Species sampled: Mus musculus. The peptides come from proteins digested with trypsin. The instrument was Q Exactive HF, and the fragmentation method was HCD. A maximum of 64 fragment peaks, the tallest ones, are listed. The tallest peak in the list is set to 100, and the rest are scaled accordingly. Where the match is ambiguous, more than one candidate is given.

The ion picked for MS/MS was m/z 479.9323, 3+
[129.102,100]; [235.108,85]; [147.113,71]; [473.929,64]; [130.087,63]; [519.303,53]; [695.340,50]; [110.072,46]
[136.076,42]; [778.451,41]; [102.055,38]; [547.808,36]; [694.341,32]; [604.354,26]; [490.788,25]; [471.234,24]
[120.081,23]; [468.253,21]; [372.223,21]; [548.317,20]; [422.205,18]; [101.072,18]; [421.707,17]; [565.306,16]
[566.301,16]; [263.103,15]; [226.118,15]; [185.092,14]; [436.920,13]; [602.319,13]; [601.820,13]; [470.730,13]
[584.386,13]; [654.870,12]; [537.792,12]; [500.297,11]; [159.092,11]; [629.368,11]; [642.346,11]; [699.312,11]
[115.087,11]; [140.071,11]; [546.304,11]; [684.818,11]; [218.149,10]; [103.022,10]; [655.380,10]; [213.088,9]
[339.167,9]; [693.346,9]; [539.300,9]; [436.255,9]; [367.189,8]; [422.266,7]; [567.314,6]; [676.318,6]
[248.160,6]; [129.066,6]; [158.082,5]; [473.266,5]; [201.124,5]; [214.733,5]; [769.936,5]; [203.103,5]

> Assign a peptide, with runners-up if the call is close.
ETLNHRIVEQAK (99%)

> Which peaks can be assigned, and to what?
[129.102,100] [y1-18]; [235.108,85] [?]; [147.113,71] [y1]; [473.929,64] [precursor-18^3]; [130.087,63] [y1-17]; [519.303,53] [?]; [695.340,50] [?]; [110.072,46] [immonium H]
[136.076,42] [?]; [778.451,41] [?]; [102.055,38] [a1]; [547.808,36] [y9^2]; [694.341,32] [?]; [604.354,26] [y10^2]; [490.788,25] [y8^2]; [471.234,24] [?]
[120.081,23] [?]; [468.253,21] [?]; [372.223,21] [?]; [548.317,20] [?]; [422.205,18] [?]; [101.072,18] [immonium Q]; [421.707,17] [?]; [565.306,16] [?]
[566.301,16] [?]; [263.103,15] [?]; [226.118,15] [?]; [185.092,14] [?]; [436.920,13] [y11^3]; [602.319,13] [b10-17^2]; [601.820,13] [b10-18^2]; [470.730,13] [?]
[584.386,13] [?]; [654.870,12] [y11^2]; [537.792,12] [b9-18^2]; [500.297,11] [?]; [159.092,11] [?]; [629.368,11] [?]; [642.346,11] [?]; [699.312,11] [?]
[115.087,11] [?]; [140.071,11] [?]; [546.304,11] [?]; [684.818,11] [?]; [218.149,10] [y2]; [103.022,10] [?]; [655.380,10] [?]; [213.088,9] [b2-18]
[339.167,9] [?]; [693.346,9] [?]; [539.300,9] [y9-17^2]; [436.255,9] [?]; [367.189,8] [b6-18^2]; [422.266,7] [?]; [567.314,6] [?]; [676.318,6] [?]
[248.160,6] [?]; [129.066,6] [?]; [158.082,5] [?]; [473.266,5] [b8-18^2]; [201.124,5] [y2-17]; [214.733,5] [?]; [769.936,5] [?]; [203.103,5] [a2]